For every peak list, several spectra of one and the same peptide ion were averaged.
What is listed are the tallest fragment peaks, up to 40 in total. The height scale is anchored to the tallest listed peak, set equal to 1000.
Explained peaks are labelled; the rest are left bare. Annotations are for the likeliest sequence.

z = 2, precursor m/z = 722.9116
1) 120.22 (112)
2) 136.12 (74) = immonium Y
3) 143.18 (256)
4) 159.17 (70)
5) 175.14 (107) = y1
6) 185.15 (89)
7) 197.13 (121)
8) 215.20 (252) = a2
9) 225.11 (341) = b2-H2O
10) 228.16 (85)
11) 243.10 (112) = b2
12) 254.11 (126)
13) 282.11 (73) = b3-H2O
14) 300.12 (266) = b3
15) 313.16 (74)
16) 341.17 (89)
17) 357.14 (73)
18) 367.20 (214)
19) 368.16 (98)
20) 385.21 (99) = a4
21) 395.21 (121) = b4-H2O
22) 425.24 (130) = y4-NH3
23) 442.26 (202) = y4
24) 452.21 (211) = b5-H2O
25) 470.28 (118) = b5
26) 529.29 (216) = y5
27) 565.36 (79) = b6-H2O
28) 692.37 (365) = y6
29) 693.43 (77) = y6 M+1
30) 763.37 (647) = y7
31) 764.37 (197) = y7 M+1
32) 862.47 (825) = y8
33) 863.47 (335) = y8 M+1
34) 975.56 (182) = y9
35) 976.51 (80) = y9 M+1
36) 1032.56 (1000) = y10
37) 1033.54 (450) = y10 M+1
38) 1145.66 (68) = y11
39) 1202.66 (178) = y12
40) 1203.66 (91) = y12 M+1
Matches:
1. ELGIGIVAYSPIGR - toss-up, 50%
2. ELGIGIVAYSPLGR - toss-up, 50%

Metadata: The sample was sourced from Zea mays. MS2 fragmentation method: HCD. The fragment scans are low resolution (about ±0.5 m/z).